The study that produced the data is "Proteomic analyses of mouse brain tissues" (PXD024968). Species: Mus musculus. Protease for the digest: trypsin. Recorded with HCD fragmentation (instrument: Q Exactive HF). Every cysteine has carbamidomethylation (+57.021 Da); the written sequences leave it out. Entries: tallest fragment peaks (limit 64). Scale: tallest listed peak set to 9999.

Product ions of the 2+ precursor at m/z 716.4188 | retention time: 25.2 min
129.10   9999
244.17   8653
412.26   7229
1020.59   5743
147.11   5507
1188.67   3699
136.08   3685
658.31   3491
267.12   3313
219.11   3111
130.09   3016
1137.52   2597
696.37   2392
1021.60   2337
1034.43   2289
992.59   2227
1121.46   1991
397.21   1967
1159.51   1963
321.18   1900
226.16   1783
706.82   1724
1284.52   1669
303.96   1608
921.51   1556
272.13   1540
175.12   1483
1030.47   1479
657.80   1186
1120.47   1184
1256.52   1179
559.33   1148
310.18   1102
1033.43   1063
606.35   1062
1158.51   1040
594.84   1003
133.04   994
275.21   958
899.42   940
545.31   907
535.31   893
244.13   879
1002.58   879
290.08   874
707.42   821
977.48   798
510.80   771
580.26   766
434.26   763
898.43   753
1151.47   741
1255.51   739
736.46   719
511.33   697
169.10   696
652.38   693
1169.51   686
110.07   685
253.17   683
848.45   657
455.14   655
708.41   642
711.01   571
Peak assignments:
* 129.10 = y1-H2O
* 130.09 = y1-NH3
* 147.11 = y1
* 226.16 = y2-H2O
* 244.17 = y2
* 253.17 = b2-NH3
* 397.21 = b7++
* 412.26 = y4
* 510.80 = b9++
* 511.33 = y5
* 559.33 = b10++
* 594.84 = b11++
* 696.37 = b6
* 707.42 = precursor-H2O++
* 736.46 = y7
* 921.51 = b8
* 992.59 = a9
* 1002.58 = b9-H2O
* 1020.59 = b9
* 1188.67 = b11
Top candidate: IRAPEEPKVPAPK
Conf.: 0.99
PTMs: none
Formula: C65H110N18O18
Monoisotopic mass: 1430.8245 Da
Error: -1.0 ppm
Intensity explained: 50%
Bonds covered: 7 of 12
From protein: Titin (Ttn, A2ASS6)
Protein positions: 11417-11429
Order taken from the database: I1-E6
Looks chimeric with: YMCENQATISSK (2+), giving y3 321.18, y4 434.26, b3 455.14, y5 535.31, y6 606.35, y8 848.45, y10 1137.52